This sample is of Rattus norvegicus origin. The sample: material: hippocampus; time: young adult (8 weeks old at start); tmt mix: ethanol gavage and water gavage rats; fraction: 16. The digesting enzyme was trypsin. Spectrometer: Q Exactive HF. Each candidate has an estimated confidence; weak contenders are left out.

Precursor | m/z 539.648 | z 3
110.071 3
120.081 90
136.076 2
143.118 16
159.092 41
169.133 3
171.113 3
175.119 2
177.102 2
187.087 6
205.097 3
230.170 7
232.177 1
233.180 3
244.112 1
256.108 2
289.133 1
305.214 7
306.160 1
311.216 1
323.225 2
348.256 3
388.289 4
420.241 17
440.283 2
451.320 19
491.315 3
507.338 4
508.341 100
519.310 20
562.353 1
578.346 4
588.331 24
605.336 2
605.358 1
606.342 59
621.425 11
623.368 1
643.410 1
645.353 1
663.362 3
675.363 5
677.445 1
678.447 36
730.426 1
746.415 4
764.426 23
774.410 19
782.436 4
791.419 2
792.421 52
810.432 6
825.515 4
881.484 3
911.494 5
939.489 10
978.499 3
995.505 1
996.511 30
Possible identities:
  [TMTpro]-DVSWFGIGK[TMTpro] (99%)
Modified residues: a TMTpro tag on the N-terminus and a TMTpro tag on K9; Monoisotopic mass: 1615.9219 Da; Backbone bonds with an ion: 8 of 8; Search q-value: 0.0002; Species: Rattus norvegicus; Neutral mass: 1615.922 Da; Residues the ladder does not order: none
Ions assigned: 120.081 immonium F, 143.118 internal-GI-28, 159.092 immonium W, 171.113 internal-GI, 177.102 internal-FG-28, 205.097 internal-FG, 305.214 whole tag, 311.216 y3(2+), 420.241 b1, 451.320 y1, 491.315 a2, 508.341 y2, 519.310 b2, 578.346 a3, 588.331 b3-18, 606.342 b3, 621.425 y3, 678.447 y4, 764.426 a4, 774.410 b4-18, 792.421 b4, 825.515 y5, 911.494 a5, 939.489 b5, 978.499 b6-18, 996.511 b6